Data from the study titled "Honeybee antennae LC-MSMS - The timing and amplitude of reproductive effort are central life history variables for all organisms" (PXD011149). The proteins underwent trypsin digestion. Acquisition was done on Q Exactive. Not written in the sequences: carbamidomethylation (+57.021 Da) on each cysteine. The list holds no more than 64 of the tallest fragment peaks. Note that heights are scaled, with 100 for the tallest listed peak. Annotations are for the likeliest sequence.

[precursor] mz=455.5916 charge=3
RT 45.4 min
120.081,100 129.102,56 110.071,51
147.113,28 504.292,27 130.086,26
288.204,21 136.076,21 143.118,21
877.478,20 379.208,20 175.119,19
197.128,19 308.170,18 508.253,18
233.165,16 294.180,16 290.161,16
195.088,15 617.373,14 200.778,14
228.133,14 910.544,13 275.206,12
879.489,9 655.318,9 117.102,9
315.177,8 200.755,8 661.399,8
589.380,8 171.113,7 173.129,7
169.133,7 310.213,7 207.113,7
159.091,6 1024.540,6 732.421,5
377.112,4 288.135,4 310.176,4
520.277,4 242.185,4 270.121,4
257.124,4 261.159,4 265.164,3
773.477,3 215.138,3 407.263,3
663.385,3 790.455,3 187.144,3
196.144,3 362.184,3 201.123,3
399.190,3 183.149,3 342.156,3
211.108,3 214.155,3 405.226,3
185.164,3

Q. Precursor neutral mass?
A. From (m/z − 1.00728) × 3 we get 1363.753 Da.

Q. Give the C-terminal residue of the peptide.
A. The residue is lysine (K).

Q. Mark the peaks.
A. 147.113 [y(1)] | 275.206 [y(2)] | 661.399 [y(5)] | 790.455 [y(6)] | 877.478 [y(7)] | 1024.540 [y(8)] | 228.133 [b(2)] | 129.102 [y(1)-H2O] | 130.086 [y(1)-NH3] | 211.108 [b(2)-NH3] | 377.112 [int SEC] | 120.081 [imm. F]

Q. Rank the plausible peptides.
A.
- VQLFSECLIKK, near certain

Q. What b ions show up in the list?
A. b2.

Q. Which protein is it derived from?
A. OBP18 (677677, A0A7M6UBW1), residues 59 to 69; the same sequence is also encoded elsewhere (other genes: 1).

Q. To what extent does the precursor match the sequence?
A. The error is -0.3 ppm, given a calculated m/z of 455.5917.